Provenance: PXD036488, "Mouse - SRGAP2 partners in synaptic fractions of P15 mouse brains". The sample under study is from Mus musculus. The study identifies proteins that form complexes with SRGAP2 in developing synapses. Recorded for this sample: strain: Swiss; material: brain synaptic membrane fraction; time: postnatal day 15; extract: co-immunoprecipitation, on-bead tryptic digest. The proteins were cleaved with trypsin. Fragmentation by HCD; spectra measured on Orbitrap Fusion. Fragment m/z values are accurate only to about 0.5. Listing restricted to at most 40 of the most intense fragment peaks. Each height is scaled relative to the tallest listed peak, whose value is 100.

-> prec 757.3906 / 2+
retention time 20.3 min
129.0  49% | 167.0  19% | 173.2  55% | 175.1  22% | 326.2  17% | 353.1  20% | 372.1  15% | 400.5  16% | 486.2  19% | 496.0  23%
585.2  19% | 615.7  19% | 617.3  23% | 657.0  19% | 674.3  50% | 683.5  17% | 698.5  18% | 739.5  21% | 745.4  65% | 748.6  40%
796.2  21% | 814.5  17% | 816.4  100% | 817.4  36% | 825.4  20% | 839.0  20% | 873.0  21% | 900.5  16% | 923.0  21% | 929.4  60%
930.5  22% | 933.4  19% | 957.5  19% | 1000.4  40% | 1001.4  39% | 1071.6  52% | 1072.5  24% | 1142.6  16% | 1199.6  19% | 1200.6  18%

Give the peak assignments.
y1 = 175.1 | y7 = 617.3 | y8 = 674.3 | y9 = 745.4 | y10 = 816.4 | y11 = 929.4 | y12 = 1000.4 | y13 = 1071.6 | y14 = 1142.6 | y15 = 1199.6 | b5 = 372.1 | b8 = 585.2 | b9 = 698.5 | a2 = 129.0 | a7 = 486.2 | parent-H2O++ = 748.6 | y10 M+1 = 817.4 | y11 M+1 = 930.5 | y13 M+1 = 1072.5 | y15 M+1 = 1200.6

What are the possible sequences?
VGSAGAAALAAGGAGGAER (very high)

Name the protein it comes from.
Cytoplasmic dynein 2 intermediate chain 2 (Dync2i2, Q5U4F6), residues 13 to 31.